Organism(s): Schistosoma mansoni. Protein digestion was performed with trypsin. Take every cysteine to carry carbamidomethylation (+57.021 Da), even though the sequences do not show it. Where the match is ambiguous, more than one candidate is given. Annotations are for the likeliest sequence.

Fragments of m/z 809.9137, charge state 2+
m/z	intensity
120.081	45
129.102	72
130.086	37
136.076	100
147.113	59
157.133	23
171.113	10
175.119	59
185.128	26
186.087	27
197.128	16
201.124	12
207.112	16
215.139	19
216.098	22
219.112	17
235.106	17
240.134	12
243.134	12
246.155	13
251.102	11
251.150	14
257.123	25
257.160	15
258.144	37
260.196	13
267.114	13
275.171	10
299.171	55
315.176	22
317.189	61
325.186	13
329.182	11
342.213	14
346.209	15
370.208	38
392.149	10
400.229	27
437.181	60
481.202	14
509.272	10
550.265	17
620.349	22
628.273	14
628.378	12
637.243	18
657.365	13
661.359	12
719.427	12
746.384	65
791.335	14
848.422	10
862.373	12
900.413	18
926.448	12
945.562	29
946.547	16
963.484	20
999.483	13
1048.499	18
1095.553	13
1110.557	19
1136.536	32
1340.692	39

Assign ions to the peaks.
| m/z | ion |
|---|---|
| 147.113 | y1+ +K |
| 275.171 | y2+ +Q |
| 346.209 | y3+ +A |
| 509.272 | y4+ +Y |
| 900.413 | y7+ +DEF |
| 999.483 | y8+ +V |
| 1136.536 | y9+ +H |
| 185.128 | b2+ +LA |
| 299.171 | b3+ +N |
| 370.208 | b4+ +A |
| 620.349 | b6+ +IH |
| 963.484 | b9+ +VDE |
| 1110.557 | b10+ +F |
| 129.102 | y1-H2O+ |
| 130.086 | y1-NH3+ |
| 257.160 | y2-H2O+ |
| 258.144 | y2-NH3+ |
| 329.182 | y3-NH3+ |
| 157.133 | a2+ |
| 342.213 | a4+ |
| 257.123 | int ANA |
| 481.202 | int HVDE |
| 120.081 | imm F |
| 136.076 | imm Y |

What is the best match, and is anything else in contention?
LANAIHVDEFYAQK
Assignment confidence: 99%